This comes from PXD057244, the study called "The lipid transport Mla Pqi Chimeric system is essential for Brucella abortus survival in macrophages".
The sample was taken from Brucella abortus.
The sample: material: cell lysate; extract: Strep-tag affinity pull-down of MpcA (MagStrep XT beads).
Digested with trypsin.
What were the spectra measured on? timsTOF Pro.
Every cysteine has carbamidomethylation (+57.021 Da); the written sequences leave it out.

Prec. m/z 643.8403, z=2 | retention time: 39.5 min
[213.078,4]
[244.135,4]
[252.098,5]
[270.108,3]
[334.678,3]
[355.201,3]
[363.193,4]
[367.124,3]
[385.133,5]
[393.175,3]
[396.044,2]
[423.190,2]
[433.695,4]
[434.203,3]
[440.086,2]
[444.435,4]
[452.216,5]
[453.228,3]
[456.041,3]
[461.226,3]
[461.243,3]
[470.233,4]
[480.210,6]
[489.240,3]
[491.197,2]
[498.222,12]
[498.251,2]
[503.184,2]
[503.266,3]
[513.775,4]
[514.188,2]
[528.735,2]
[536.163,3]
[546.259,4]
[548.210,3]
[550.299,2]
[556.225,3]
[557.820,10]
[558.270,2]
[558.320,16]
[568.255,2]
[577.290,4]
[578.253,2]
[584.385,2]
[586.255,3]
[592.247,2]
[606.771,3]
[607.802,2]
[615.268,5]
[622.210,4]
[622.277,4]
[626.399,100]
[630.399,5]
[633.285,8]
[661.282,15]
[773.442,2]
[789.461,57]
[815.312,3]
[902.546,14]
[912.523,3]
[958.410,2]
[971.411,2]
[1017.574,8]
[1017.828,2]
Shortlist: {"DGPDLYPQLIR": "99%"}
Calculated mass: 1285.6667 Da | Explained intensity: 60% | Bond coverage: 5 of 10 | Taxon: Brucella abortus | Residues the ladder does not order: D1-G2, P7-R11
Marked peaks:
[213.078,4] [n/a]
[244.135,4] [n/a]
[252.098,5] [b3-H2O]
[270.108,3] [b3]
[334.678,3] [n/a]
[355.201,3] [n/a]
[363.193,4] [n/a]
[367.124,3] [b4-H2O]
[385.133,5] [b4]
[393.175,3] [n/a]
[396.044,2] [n/a]
[423.190,2] [n/a]
[433.695,4] [n/a]
[434.203,3] [n/a]
[440.086,2] [n/a]
[444.435,4] [n/a]
[452.216,5] [n/a]
[453.228,3] [n/a]
[456.041,3] [n/a]
[461.226,3] [n/a]
[461.243,3] [n/a]
[470.233,4] [n/a]
[480.210,6] [b5-H2O]
[489.240,3] [n/a]
[491.197,2] [n/a]
[498.222,12] [b5]
[498.251,2] [n/a]
[503.184,2] [n/a]
[503.266,3] [n/a]
[513.775,4] [n/a]
[514.188,2] [n/a]
[528.735,2] [n/a]
[536.163,3] [n/a]
[546.259,4] [n/a]
[548.210,3] [n/a]
[550.299,2] [n/a]
[556.225,3] [n/a]
[557.820,10] [y9++]
[558.270,2] [n/a]
[558.320,16] [n/a]
[568.255,2] [n/a]
[577.290,4] [n/a]
[578.253,2] [n/a]
[584.385,2] [n/a]
[586.255,3] [n/a]
[592.247,2] [n/a]
[606.771,3] [n/a]
[607.802,2] [n/a]
[615.268,5] [n/a]
[622.210,4] [n/a]
[622.277,4] [n/a]
[626.399,100] [y5]
[630.399,5] [n/a]
[633.285,8] [a6]
[661.282,15] [b6]
[773.442,2] [n/a]
[789.461,57] [y6]
[815.312,3] [n/a]
[902.546,14] [y7]
[912.523,3] [n/a]
[958.410,2] [n/a]
[971.411,2] [n/a]
[1017.574,8] [y8]
[1017.828,2] [n/a]